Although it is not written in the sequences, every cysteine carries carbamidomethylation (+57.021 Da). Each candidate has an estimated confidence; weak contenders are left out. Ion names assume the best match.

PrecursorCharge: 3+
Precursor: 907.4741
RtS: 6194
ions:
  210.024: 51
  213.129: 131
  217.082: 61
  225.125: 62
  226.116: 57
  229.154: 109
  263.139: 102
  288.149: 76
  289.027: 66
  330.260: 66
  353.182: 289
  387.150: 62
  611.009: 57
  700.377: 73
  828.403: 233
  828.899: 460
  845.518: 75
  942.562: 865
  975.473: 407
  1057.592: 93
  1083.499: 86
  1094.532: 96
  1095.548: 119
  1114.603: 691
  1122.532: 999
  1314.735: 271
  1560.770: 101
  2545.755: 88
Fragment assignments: 845.518 y7; 942.562 y8 +P; 1057.592 y9 +D; 1114.603 y10 +G; 1314.735 y12 +SL; 828.403 b6; 975.473 b7 +F; 1122.532 b8 +F
Ranking:
- RQWVEEFFPSVSLGDPTLETLLR with an M+1 precursor [90%]
PTMs: none; Chemical formula: C125H191N31O37; Matched intensity: 62%; Backbone bonds with an ion: 8 of 22; Protein: Lipase maturation factor 2 (LMF2, Q9BU23); Residues: 578-600; Taxon: Homo sapiens

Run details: The origin of the sample is Homo sapiens. Sample details: material: lung tissue; clinical group: lung adenocarcinoma tumor; method: nanoLC-MS/MS, Q Exactive Plus, data-dependent, label-free. Protein cleavage by trypsin. Fragmentation was carried out by HCD.